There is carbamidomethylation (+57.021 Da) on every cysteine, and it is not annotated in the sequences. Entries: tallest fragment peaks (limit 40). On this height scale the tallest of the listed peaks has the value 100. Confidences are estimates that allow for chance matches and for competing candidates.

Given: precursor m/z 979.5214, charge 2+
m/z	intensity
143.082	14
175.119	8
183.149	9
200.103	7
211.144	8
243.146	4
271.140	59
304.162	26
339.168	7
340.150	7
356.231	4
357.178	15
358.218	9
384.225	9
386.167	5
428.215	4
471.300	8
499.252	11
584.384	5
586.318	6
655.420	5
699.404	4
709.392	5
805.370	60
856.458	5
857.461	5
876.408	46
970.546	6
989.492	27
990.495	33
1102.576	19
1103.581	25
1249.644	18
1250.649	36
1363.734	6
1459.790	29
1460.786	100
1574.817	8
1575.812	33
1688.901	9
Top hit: AAQIDPIFLLAPTSTDER
Probability correct: 99%
Other possibilities: none found
Precursor mass error: +6.4 ppm
Bond coverage: 11 of 17
Neutral mass: 1957.028 Da
Assigned peaks:
143.082	14	b2+
175.119	8	y1+
183.149	9	PI-CO internal
200.103	7	AQ internal
211.144	8	PI internal
243.146	4	a3+
271.140	59	b3+
304.162	26	y2+
339.168	7	?
340.150	7	?
356.231	4	a4+
357.178	15	QID internal
358.218	9	?
384.225	9	b4+
386.167	5	?
428.215	4	AQID internal
471.300	8	PIFL internal
499.252	11	b5+
584.384	5	PIFLL internal
586.318	6	?
655.420	5	PIFLLA internal
699.404	4	?
709.392	5	b7+
805.370	60	y7+
856.458	5	b8+
857.461	5	b8+ 13C
876.408	46	y8+
970.546	6	?
989.492	27	y9+
990.495	33	?
1102.576	19	y10+
1103.581	25	y10+ 13C
1249.644	18	y11+
1250.649	36	?
1363.734	6	?
1459.790	29	y13+
1460.786	100	?
1574.817	8	y14+
1575.812	33	?
1688.901	9	?

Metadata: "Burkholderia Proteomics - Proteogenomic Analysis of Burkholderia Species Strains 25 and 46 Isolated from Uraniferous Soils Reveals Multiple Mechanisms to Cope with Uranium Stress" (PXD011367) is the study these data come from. Species sampled: Burkholderia sp. H5.7(2011). Experimental condition: strain: SRS-46; genome: SAMN08567954; material: cells; treatment: untreated (no uranium); dose: 0 µM uranium; time: 1 day; medium: 4 M medium with 0.04% yeast extract. enzyme=trypsin. Data acquired on Q Exactive.